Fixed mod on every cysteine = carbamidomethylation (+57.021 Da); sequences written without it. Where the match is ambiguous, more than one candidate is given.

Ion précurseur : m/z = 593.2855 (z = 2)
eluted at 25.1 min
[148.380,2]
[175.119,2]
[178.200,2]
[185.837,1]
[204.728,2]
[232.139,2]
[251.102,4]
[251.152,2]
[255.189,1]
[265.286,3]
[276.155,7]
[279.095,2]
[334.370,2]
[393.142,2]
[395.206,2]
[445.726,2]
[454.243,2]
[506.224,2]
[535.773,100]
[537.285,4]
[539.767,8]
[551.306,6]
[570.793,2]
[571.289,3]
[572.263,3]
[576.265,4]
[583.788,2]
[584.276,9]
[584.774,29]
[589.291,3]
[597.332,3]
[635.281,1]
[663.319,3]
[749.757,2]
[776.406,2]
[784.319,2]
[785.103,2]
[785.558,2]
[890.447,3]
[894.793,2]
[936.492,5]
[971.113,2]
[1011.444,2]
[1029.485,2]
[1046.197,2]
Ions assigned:
m/z 175.119: y1
m/z 232.139: y2
m/z 251.102: a2
m/z 276.155: y4^2+
m/z 279.095: b2
m/z 393.142: b3
m/z 395.206: y3
m/z 445.726: y7-NH3^2+
m/z 454.243: y7^2+
m/z 506.224: b4
m/z 535.773: y8^2+
m/z 551.306: y4
m/z 584.276: prec-H2O^2+
m/z 584.774: prec-NH3^2+
m/z 663.319: y5-NH3
m/z 776.406: y6-NH3
m/z 890.447: y7-NH3
m/z 1011.444: b8
Candidates, best first:
1. DYNLERYGR (99%)
Error: -0.8 ppm
Share of listed intensity explained: 73%
Stretches of unproven order: none

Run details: Recorded for this sample: run type: standard. Dissociation method: HCD. These are synthetic peptides, not a digest.